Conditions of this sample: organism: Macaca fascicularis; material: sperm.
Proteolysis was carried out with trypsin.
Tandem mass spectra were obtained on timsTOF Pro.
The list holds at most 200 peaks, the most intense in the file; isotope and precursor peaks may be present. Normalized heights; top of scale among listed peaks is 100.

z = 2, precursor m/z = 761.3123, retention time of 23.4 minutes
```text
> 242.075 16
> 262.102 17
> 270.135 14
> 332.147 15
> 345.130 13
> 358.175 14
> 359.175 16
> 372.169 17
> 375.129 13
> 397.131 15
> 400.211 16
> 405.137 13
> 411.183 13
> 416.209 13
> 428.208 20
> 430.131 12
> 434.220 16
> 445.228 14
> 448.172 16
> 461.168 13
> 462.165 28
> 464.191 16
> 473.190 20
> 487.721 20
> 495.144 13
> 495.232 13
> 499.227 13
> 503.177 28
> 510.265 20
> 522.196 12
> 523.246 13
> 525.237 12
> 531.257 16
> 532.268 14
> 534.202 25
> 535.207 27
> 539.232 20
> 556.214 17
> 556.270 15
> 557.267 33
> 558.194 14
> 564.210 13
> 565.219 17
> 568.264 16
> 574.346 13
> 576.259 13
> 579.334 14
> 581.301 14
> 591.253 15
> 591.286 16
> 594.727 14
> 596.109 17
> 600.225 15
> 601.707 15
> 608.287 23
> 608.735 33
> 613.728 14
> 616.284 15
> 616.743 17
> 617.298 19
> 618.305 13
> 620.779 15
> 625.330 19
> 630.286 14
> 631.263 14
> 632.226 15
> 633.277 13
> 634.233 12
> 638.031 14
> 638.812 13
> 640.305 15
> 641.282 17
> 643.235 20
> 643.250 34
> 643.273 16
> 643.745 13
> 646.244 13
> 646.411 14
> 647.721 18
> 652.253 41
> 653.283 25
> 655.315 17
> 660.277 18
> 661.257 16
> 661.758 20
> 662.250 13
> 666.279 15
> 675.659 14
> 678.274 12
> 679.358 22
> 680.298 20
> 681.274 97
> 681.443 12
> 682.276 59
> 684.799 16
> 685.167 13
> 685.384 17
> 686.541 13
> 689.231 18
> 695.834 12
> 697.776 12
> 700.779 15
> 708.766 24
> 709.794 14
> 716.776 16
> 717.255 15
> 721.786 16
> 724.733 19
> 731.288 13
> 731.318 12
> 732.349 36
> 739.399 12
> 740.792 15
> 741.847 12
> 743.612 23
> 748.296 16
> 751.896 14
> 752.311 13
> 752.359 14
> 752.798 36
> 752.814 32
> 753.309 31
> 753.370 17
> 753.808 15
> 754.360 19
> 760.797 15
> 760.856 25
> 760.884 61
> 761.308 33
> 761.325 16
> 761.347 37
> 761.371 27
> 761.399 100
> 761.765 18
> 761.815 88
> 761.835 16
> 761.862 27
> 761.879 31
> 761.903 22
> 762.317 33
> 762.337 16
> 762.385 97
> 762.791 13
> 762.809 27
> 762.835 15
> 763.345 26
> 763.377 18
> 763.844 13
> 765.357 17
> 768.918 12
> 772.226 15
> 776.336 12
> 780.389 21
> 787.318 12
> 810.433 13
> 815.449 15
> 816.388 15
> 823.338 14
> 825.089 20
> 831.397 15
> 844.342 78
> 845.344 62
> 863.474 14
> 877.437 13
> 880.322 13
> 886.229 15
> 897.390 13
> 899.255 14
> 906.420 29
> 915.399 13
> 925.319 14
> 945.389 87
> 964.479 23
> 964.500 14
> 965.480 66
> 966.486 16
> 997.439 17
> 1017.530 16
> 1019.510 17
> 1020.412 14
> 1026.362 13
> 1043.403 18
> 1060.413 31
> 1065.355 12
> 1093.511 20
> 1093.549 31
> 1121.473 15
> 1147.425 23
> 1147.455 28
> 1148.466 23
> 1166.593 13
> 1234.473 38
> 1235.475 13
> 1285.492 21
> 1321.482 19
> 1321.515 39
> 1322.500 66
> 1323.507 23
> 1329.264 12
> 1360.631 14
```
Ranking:
* SLSSSDTYFDDER	confident, 99%
Molecular formula: C63H92N16O28
Calculated monoisotopic mass: 1520.6267 Da
Precursor mass error: -10.9 ppm
Share of listed intensity explained: 20%
Bonds covered: 8 of 12
Neutral mass: 1520.610 Da
Identified fragments: y5 at 681.27 | y7 at 945.39 | y6 at 844.34 | y6 iso1 at 845.34 | y5 iso1 at 682.28 | y11-18^2+ at 652.25 | y11 at 1321.52 | y10 at 1234.47 | y10-18^2+ at 608.74 | p-17^2+ at 752.81 | y8 at 1060.41 | y9 at 1147.46 | y4 at 534.20 | y9 iso1 at 1148.47 | y11^2+ iso1 at 661.76 | y7^2+ at 473.19 | b7-18 at 660.28 | y8-17 at 1043.40 | y9-18^2+ at 565.22 | int(SSS) at 262.10 | y11^2+ at 661.26 | y7-18^2+ at 464.19 | b8-18 at 823.34 | p-18^2+ at 752.31 | y10 iso1 at 1235.48 | y8-17^2+ at 522.20